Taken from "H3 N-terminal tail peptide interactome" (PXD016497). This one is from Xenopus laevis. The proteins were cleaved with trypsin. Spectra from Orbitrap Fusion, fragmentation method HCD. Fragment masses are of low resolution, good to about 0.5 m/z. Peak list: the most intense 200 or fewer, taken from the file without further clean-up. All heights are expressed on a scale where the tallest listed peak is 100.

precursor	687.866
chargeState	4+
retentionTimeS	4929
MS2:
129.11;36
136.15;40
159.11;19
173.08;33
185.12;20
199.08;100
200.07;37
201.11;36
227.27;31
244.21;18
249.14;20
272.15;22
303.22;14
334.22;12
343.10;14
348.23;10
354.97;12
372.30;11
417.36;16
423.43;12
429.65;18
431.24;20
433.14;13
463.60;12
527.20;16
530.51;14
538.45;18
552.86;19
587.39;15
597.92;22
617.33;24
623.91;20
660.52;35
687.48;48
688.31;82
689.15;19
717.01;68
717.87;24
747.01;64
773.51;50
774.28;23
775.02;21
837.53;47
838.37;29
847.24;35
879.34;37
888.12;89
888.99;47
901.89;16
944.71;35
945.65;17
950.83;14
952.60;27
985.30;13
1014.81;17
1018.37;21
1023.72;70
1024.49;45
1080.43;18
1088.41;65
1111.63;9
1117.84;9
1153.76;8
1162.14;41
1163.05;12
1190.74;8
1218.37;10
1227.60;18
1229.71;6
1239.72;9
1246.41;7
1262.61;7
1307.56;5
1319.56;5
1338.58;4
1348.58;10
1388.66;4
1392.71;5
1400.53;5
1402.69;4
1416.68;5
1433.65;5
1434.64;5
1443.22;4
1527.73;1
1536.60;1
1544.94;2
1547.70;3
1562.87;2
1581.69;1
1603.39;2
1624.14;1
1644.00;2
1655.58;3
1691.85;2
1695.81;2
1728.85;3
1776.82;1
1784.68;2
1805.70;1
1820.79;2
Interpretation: IIAEFEGTITQILEDSQRQKETAK, 0.99
Modified residues: none
Explained intensity: 35%
Bonds covered: 11 of 23
Measured neutral mass: 2747.435 Da
Order not fixed by the main ion series: A3-E4, G7-T8, T10-Q11, D15-K24
Assignments: 1190.74 is y10; 1319.56 is y11; 660.52 is y11²⁺; 717.01 is y12²⁺; 773.51 is y13²⁺; 888.12 is y15²⁺; 944.71 is y16²⁺; 1023.72 is y18²⁺; 1088.41 is y19²⁺; 775.02 is y20³⁺; 879.34 is y23³⁺; 227.27 is b2; 129.11 is y1-H2O; 199.08 is a2; 538.45 is y9²⁺ or b10²⁺; 837.53 is y14²⁺ or b15²⁺